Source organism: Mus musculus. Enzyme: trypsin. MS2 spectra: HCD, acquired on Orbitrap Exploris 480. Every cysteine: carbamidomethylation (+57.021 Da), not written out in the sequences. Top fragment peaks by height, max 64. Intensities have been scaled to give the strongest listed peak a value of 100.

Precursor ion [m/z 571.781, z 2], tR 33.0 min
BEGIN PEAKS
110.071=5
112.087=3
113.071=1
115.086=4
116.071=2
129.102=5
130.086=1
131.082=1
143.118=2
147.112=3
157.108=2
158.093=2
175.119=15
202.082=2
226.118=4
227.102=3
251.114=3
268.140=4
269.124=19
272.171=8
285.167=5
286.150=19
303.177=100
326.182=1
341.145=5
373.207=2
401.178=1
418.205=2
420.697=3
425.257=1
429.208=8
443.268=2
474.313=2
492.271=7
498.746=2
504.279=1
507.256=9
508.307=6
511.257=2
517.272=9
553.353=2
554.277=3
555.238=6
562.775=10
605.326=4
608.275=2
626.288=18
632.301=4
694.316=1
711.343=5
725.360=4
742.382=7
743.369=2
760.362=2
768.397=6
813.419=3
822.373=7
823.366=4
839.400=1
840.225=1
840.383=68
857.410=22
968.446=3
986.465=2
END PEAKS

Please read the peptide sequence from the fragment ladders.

The precursor's neutral mass is 1141.547 Da, given m/z 571.781 and charge 2+.

Take water plus a proton (19.018) as the start and read the y series from the C-terminus:
y1 175.119: +156.101 = R
y2 303.177: +128.058 = Q
y3 418.205: +115.028 = D
y4 517.272: +99.067 = V
y5 632.301: +115.029 = D
y6 760.362: +128.061 = Q
y7 857.410: +97.048 = P
End of the y ladder to MH+: 285.14 = a mass that would fit E + R, or V + W

b series from the N-terminal end, starting value H+ (1.007):
b2 286.150: +285.143 = a mass that would fit E + R, or V + W
b4 511.257: +225.107 = a mass that would fit P + Q
b5 626.288: +115.031 = D
b6 725.360: +99.072 = V
b7 840.383: +115.023 = D
b8 968.446: +128.063 = Q
How far from the last b ion to MH+ minus water? 156.10 = R

From these steps alone: [285.143]PQDVDQR.

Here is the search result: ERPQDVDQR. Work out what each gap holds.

285.143 = ER (calculated 285.144)
Whole peptide: calculated 1141.548 Da, measured 1141.547.

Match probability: 99%
Peaks accounted for:
y1 175.119
y2 303.177
y3 418.205
y4 517.272
y5 632.301
y6 760.362
y7 857.410
y7 2+ 429.208
y8 2+ 507.256
b2 286.150
b4 511.257
b5 626.288
b6 725.360
b7 840.383
b7 2+ 420.697
b8 968.446
y1-H2O 157.108
y1-NH3 158.093
y2-H2O 285.167
y3-NH3 401.178
y7-H2O 839.400
y8-NH3 2+ 498.746
b2-H2O 268.140
b2-NH3 269.124
b5-H2O 608.275
b7-H2O 822.373
b7-NH3 823.366
parent-H2O 2+ 562.775
internal-PQ 226.118
internal-PQD 341.145
internal-PQDVD 555.238
Imm-R-NH3 112.087